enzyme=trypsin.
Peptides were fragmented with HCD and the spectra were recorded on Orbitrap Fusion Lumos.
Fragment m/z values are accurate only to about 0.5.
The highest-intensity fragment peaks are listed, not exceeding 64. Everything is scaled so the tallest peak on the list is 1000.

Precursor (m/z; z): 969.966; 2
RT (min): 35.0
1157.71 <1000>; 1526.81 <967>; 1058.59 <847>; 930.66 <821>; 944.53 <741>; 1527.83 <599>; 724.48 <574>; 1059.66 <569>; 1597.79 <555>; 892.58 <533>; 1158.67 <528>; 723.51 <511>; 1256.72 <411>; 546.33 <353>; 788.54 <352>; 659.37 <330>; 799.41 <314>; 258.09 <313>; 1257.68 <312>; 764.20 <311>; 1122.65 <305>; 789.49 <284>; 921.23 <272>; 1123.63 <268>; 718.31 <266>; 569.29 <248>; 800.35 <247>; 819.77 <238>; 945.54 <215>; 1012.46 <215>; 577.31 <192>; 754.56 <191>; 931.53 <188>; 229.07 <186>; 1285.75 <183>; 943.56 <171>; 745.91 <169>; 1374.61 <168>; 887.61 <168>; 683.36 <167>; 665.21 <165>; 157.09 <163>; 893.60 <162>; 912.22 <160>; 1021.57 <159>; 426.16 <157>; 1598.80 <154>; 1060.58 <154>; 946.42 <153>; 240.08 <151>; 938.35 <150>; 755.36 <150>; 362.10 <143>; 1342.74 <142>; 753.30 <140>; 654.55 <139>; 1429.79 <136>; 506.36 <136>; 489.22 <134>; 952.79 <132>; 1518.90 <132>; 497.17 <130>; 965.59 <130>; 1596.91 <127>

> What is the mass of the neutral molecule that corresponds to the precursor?
Result 1937.917 Da; calc: (m/z − 1.00728) × 2.

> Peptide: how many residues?
The peptide has 19 residues.

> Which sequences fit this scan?
ADAYDM[Oxidation]VVNGVELGGGSIR - 99%

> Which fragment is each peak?
1157.71 -> y12, 1058.59 -> y11, 944.53 -> y10, 1059.66 -> y11 13C, 1158.67 -> y12 13C, 1256.72 -> y13, 546.33 -> y6, 788.54 -> y8, 659.37 -> y7, 258.09 -> b3, 1257.68 -> y13 13C, 945.54 -> y10 13C, 887.61 -> y9, 683.36 -> b6, 665.21 -> b6-18, 157.09 -> y1-18, 240.08 -> b3-18, 489.22 -> y5, 1518.90 -> y15

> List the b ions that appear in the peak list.
b3 and b6.

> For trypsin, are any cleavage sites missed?
Missed sites: 0.

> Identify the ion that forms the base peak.
The peak at m/z 1157.71 comes from y12, that is, the last 12 residues (VNGVELGGGSIR), charge 1+.